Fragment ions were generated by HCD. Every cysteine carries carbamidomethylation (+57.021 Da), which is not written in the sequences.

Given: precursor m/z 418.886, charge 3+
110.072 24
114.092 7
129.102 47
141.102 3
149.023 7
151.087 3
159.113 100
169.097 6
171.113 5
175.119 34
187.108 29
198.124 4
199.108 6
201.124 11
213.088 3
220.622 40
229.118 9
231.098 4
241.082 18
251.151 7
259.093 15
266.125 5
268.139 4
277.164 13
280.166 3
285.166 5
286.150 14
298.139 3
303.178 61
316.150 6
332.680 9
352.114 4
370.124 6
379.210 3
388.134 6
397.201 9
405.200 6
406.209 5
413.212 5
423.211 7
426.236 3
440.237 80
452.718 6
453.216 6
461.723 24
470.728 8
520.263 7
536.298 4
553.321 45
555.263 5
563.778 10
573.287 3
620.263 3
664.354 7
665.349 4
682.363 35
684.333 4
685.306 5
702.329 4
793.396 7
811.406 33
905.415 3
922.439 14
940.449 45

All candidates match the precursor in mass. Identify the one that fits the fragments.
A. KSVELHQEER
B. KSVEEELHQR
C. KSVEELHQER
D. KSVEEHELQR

Selected: B, KSVEEELHQR.

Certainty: secure, 99%
Annotated peaks: 110.072 immonium H; 159.113 SV-CO internal; 169.097 SV-H2O internal; 175.119 y1+; 187.108 SV internal; 198.124 b2-H2O+; 199.108 b2-NH3+; 201.124 VE-CO internal; 220.622 y3++; 229.118 VE internal; 231.098 EE-CO internal; 241.082 EE-H2O internal; 251.151 LH internal; 259.093 EE internal; 266.125 HQ internal; 277.164 y4++; 285.166 y2-H2O+; 286.150 y2-NH3+; 298.139 SVE-H2O internal; 303.178 y2+; 316.150 SVE internal; 332.680 y5-H2O++; 370.124 EEE-H2O internal; 379.210 LHQ internal; 388.134 EEE internal; 397.201 y6-H2O++; 406.209 y6++; 413.212 prec-NH3+++; 423.211 y3-NH3+; 426.236 b4-H2O+; 440.237 y3+; 461.723 y7-H2O++; 470.728 y7++; 520.263 y8++; 536.298 y4-NH3+; 553.321 y4+; 555.263 y9-NH3++; 563.778 y9++; 573.287 b5+; 664.354 y5-H2O+; 682.363 y5+; 685.306 b6-NH3+; 702.329 b6+; 793.396 y6-H2O+; 811.406 y6+; 922.439 y7-H2O+; 940.449 y7+